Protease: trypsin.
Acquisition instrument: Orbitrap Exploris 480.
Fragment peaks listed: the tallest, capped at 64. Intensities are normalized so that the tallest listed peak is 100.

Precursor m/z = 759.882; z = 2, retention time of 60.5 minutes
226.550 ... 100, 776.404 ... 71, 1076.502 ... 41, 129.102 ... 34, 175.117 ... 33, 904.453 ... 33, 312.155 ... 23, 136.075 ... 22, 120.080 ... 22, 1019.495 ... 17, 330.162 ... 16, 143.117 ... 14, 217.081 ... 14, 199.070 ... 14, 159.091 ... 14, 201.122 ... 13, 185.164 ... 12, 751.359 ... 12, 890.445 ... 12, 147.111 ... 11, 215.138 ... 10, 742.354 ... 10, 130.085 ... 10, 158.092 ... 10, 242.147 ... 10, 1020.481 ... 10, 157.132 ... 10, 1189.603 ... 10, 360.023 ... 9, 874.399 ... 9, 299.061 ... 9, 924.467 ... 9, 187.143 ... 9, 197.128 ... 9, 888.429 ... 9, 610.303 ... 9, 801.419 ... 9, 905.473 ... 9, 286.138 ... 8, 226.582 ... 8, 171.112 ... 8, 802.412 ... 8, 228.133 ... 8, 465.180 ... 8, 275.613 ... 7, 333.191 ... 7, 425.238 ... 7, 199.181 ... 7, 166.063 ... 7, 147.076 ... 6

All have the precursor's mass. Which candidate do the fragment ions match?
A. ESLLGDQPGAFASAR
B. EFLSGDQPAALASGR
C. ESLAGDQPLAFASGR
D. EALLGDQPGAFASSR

The answer is ESLLGDQPGAFASAR, option A. b and y ion matches: 9 for A, 2 for B, 4 for C and 1 for D.

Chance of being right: 99%
Fragment matches: 776.404 y8 | 1076.502 y11 | 175.117 y1 | 904.453 y9 | 312.155 b3-18 | 120.080 imm(F) | 1019.495 y10 | 330.162 b3 | 143.117 internal LG-28 | 217.081 b2 | 199.070 b2-18 | 201.122 internal SL | 751.359 prec-17^2+ | 158.092 y1-17 | 1189.603 y12 | 286.138 internal LGD | 171.112 internal LG | 333.191 y3 | 425.238 b4-18